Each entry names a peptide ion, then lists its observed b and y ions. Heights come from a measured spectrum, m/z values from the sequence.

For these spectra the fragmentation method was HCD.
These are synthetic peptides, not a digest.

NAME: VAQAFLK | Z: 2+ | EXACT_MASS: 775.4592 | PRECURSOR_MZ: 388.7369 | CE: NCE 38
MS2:
147.113=100 <y1>
171.113=39 <b2>
260.197=85 <y2>
299.171=5 <b3>
339.203=12 <y6++>
407.265=50 <y3>
478.302=51 <y4>
606.361=15 <y5>
677.398=48 <y6>
$$$$

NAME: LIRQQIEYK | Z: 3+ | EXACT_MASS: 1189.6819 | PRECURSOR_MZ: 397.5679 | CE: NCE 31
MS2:
147.113=73 <y1>
227.175=7 <b2>
256.171=2 <b4++>
310.176=100 <y2>
320.200=5 <b5++>
383.277=9 <b3>
439.219=16 <y3>
482.764=43 <y7++>
511.335=14 <b4>
522.795=3 <b8++>
539.306=59 <y8++>
552.303=11 <y4>
639.394=46 <b5>
680.361=2 <y5>
881.520=2 <b7>
$$$$

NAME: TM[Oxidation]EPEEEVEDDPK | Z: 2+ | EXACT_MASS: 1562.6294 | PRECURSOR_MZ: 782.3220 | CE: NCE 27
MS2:
147.113=2 <y1>
244.166=48 <y2>
249.090=59 <b2>
359.193=5 <y3>
378.133=55 <b3>
474.219=5 <y4>
593.759=15 <y10++>
603.262=12 <y5>
658.280=4 <y11++>
702.330=8 <y6>
731.798=4 <y12++>
733.271=3 <b6>
831.373=8 <y7>
862.313=4 <b7>
960.416=7 <y8>
961.382=6 <b8>
1089.458=6 <y9>
1090.424=3 <b9>
1186.511=100 <y10>
1205.451=2 <b10>
1315.554=41 <y11>
1320.478=8 <b11>
$$$$

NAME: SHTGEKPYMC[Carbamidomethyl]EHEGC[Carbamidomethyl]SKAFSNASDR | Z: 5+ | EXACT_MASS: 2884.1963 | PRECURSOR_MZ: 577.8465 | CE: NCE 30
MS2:
175.119=20 <y1>
225.098=100 <b2>
326.146=17 <b3>
369.182=7 <b7++>
377.178=32 <y3>
448.215=35 <y4>
486.536=9 <b12+++>
498.249=8 <y9++>
512.210=28 <b5>
522.564=9 <y14+++>
529.550=5 <b13+++>
541.765=11 <y10++>
618.921=10 <y16+++>
621.780=6 <y11++>
640.305=13 <b6>
649.290=47 <y6>
650.291=51 <y12++>
662.601=26 <y17+++>
697.289=11 <b18+++>
714.812=27 <y13++>
716.956=15 <y18+++>
729.300=7 <b12++>
749.307=62 <y19+++>
783.342=8 <y14++>
796.358=30 <y7>
867.396=17 <y8>
1074.930=6 <y18++>
$$$$

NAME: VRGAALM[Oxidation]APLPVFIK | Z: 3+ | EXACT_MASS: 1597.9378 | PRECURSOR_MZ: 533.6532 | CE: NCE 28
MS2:
147.113=6 <y1>
260.197=2 <y2>
284.682=7 <b6++>
302.197=6 <y5++>
358.200=72 <b7++>
393.718=15 <b8++>
407.265=44 <y3>
442.245=5 <b9++>
455.272=13 <b5>
498.787=1 <b10++>
516.302=4 <y9++>
568.357=67 <b6>
603.386=51 <y5>
715.392=25 <b7>
716.471=4 <y6>
786.429=32 <b8>
813.523=100 <y7>
884.560=30 <y8>
996.566=2 <b10>
1031.596=2 <y9>
$$$$

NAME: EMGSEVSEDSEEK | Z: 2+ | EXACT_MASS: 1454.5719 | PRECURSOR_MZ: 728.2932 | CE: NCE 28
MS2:
147.113=3 <y1>
261.090=10 <b2>
276.155=6 <y2>
318.112=3 <b3>
405.144=3 <b4>
405.198=2 <y3>
412.169=1 <y7++>
461.704=1 <y8++>
492.230=9 <y4>
526.225=1 <y9++>
534.186=4 <b5>
569.741=1 <y10++>
598.252=2 <y11++>
607.257=12 <y5>
633.255=3 <b6>
663.772=3 <y12++>
720.287=1 <b7>
736.300=15 <y6>
823.332=100 <y7>
922.400=52 <y8>
964.356=1 <b9>
1051.443=21 <y9>
1138.475=9 <y10>
1195.496=40 <y11>
$$$$

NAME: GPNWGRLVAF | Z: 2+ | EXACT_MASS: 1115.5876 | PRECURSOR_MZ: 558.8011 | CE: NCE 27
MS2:
155.081=14 <b2>
166.086=84 <y1>
237.123=72 <y2>
269.124=17 <b3>
334.667=2 <b6++>
336.192=3 <y3>
391.209=13 <b7++>
424.742=2 <y7++>
440.743=25 <b8++>
455.204=9 <b4>
476.262=28 <b9++>
481.764=2 <y8++>
530.290=19 <y9++>
605.377=4 <y5>
662.398=82 <y6>
668.326=10 <b6>
781.410=25 <b7>
848.478=61 <y7>
880.479=100 <b8>
951.516=51 <b9>
962.521=53 <y8>
$$$$

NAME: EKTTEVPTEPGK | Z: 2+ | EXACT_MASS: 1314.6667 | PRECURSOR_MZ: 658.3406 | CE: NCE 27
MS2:
147.113=5 <y1>
204.134=4 <y2>
258.145=18 <b2>
301.187=77 <y3>
359.193=18 <b3>
430.230=3 <y4>
460.240=5 <b4>
531.277=2 <y5>
585.288=3 <b11++>
589.283=9 <b5>
593.819=16 <y11++>
628.330=100 <y6>
688.351=24 <b6>
727.398=31 <y7>
856.441=17 <y8>
886.452=3 <b8>
957.489=32 <y9>
1015.494=22 <b9>
1058.536=65 <y10>
$$$$

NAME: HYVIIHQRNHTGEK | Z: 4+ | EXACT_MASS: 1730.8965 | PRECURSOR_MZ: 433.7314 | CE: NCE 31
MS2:
147.113=34 <y1>
276.155=10 <y2>
301.130=56 <b2>
333.177=24 <y3>
369.520=31 <y9+++>
400.198=50 <b3>
407.215=7 <y10+++>
421.217=10 <y7++>
433.567=38 <b10+++>
434.225=100 <y4>
444.909=5 <y11+++>
477.932=10 <y12+++>
485.247=36 <y8++>
513.282=72 <b4>
529.271=31 <b13+++>
532.286=9 <y13+++>
553.776=72 <y9++>
571.283=5 <y5>
581.317=9 <b9++>
610.318=34 <y10++>
626.366=22 <b5>
649.847=10 <b10++>
666.860=35 <y11++>
685.326=4 <y6>
716.394=9 <y12++>
969.486=4 <y8>
$$$$

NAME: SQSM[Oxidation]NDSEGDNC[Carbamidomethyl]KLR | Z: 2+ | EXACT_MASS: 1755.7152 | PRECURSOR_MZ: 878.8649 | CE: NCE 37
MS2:
175.119=35 <y1>
216.098=58 <b2>
288.203=24 <y2>
303.130=25 <b3>
416.298=12 <y3>
576.329=16 <y4>
690.372=74 <y5>
727.804=4 <y12++>
771.320=13 <y13++>
805.398=16 <y6>
862.420=82 <y7>
991.463=45 <y8>
1078.495=100 <y9>
1193.521=35 <y10>
1307.564=33 <y11>
$$$$

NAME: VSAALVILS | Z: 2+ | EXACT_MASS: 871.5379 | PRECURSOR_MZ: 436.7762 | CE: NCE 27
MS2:
106.050=65 <y1>
187.108=11 <b2>
219.134=52 <y2>
329.182=9 <b4>
442.266=69 <b5>
541.334=100 <b6>
654.419=30 <b7>
$$$$

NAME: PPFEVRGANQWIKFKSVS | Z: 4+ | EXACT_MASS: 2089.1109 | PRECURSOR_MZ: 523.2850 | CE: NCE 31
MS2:
106.050=11 <y1>
195.113=2 <b2>
205.118=6 <y2>
342.181=1 <b3>
348.208=5 <y6++>
363.700=2 <b6++>
404.750=3 <y7++>
420.245=4 <y4>
427.730=1 <b8++>
471.224=12 <b4>
484.751=9 <b9++>
497.790=3 <y8++>
540.639=20 <y14+++>
548.780=51 <b10++>
557.632=3 <b14+++>
561.819=1 <y9++>
567.314=12 <y5>
583.653=4 <y15+++>
600.330=17 <b15+++>
618.840=1 <y10++>
629.341=14 <b16+++>
632.676=15 <y16+++>
641.820=20 <b11++>
654.359=1 <y11++>
662.363=8 <b17+++>
665.027=100 <y17+++>
682.870=2 <y12++>
695.409=23 <y6>
698.362=9 <b12++>
762.410=3 <b13++>
808.493=8 <y7>
810.454=2 <y14++>
835.944=2 <b14++>
874.976=4 <y15++>
948.510=4 <y16++>
994.572=2 <y8>
1096.553=2 <b10>
$$$$